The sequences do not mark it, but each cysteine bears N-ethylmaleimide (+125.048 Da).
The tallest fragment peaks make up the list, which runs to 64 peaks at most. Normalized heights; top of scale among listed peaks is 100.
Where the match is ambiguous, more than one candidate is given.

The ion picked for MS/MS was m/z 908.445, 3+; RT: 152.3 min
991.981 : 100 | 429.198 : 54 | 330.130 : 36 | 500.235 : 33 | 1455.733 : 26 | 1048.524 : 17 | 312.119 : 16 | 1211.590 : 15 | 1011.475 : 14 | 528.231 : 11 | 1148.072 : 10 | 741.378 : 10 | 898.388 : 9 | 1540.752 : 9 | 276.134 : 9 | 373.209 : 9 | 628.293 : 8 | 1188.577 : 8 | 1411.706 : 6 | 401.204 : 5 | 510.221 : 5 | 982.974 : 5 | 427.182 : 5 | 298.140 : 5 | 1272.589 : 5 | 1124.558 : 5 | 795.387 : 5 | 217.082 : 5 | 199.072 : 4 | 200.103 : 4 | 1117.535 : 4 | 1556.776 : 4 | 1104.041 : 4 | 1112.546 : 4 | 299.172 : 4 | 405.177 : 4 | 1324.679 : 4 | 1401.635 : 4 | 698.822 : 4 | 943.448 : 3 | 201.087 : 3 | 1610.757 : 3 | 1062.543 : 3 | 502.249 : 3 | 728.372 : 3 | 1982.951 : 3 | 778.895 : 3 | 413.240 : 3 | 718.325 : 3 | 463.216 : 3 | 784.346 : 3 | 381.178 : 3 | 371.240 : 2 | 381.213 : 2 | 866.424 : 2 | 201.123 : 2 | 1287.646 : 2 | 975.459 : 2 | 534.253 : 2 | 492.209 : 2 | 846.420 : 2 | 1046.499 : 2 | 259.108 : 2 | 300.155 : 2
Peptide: (ac)-ASEVAQIPAEETPAVAAAEKSEEPEK (almost certain)
Modified residues: acetylation on the N-terminus
Elemental formula: C116H187N29O46
Monoisotopic mass: 2722.3185 Da
Bonds covered: 18 of 25
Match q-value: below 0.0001
Species: Drosophila melanogaster
Peak annotations:
991.981 : 100 y19^2 | 429.198 : 54 b4 | 330.130 : 36 b3 | 500.235 : 33 b5 | 1455.733 : 26 y14 | 1048.524 : 17 y20^2 | 312.119 : 16 b3-H2O | 1211.590 : 15 ? | 1011.475 : 14 ? | 528.231 : 11 internal PAEET | 1148.072 : 10 y22^2 | 741.378 : 10 b7 | 898.388 : 9 ? | 1540.752 : 9 ? | 276.134 : 9 ? | 373.209 : 9 y3 | 628.293 : 8 b6 | 1188.577 : 8 y11 | 1411.706 : 6 ? | 401.204 : 5 a4 | 510.221 : 5 ? | 982.974 : 5 y19-H2O^2 | 427.182 : 5 internal PAEE | 298.140 : 5 internal PAE | 1272.589 : 5 ? | 1124.558 : 5 ? | 795.387 : 5 ? | 217.082 : 5 internal SE | 199.072 : 4 internal SE-H2O | 200.103 : 4 internal AQ | 1117.535 : 4 y10 | 1556.776 : 4 y15 | 1104.041 : 4 y21-NH3^2 | 1112.546 : 4 y21^2 | 299.172 : 4 internal VAQ | 405.177 : 4 ? | 1324.679 : 4 ? | 1401.635 : 4 ? | 698.822 : 4 ? | 943.448 : 3 y18^2 | 201.087 : 3 b2 | 1610.757 : 3 ? | 1062.543 : 3 ? | 502.249 : 3 y4 | 728.372 : 3 y14^2 | 1982.951 : 3 y19 | 778.895 : 3 y15^2 | 413.240 : 3 ? | 718.325 : 3 y6 | 463.216 : 3 ? | 784.346 : 3 ? | 381.178 : 3 ? | 371.240 : 2 ? | 381.213 : 2 ? | 866.424 : 2 ? | 201.123 : 2 ? | 1287.646 : 2 y12 | 975.459 : 2 y8 | 534.253 : 2 ? | 492.209 : 2 ? | 846.420 : 2 y7 | 1046.499 : 2 y9 | 259.108 : 2 ? | 300.155 : 2 internal EVA

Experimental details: Sample source (organism): Drosophila melanogaster. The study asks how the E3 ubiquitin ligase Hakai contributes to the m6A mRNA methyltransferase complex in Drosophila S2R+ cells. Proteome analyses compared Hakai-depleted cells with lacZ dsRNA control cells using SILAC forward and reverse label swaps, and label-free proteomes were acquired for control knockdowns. The digest was prepared with trypsin. Acquisition: HCD on Q Exactive Plus.